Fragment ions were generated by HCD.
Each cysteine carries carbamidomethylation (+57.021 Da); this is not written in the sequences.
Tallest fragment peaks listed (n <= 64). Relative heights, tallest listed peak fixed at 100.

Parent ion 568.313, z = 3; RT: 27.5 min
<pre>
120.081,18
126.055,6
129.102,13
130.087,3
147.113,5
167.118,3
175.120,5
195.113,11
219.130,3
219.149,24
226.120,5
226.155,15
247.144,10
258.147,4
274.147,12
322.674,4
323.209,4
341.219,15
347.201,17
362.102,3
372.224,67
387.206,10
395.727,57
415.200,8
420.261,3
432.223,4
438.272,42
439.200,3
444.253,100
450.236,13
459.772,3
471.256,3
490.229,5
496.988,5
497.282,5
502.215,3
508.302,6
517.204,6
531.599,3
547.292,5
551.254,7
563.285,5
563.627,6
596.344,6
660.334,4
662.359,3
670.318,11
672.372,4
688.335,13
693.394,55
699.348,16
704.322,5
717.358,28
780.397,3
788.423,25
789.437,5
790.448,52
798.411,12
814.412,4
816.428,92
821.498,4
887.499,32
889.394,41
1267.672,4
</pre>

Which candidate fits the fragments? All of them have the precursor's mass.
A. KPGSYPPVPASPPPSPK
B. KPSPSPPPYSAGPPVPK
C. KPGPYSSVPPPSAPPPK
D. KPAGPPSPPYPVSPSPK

Answer: C
Matched b and y ion counts: 2 for A, 3 for B, 13 for C and 3 for D.

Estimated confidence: 0.99
What each peak is: {"y1": 147.113, "y3": 341.219, "y4": 438.272, "y6": 596.344, "y7": 693.394, "y7++": 347.201, "y8": 790.448, "y8++": 395.727, "y9": 887.499, "y9++": 444.253, "b2": 226.155, "b7": 717.358, "b8": 816.428, "y1-H2O": 129.102, "y1-NH3": 130.087, "y3-H2O": 323.209, "y4-H2O": 420.261, "b7-H2O": 699.348, "b8-H2O": 798.411, "int PP-CO": 167.118, "int PP": 195.113, "int PGPY": 415.200, "int PPPSA": 450.236, "int PPPSAP": 547.292}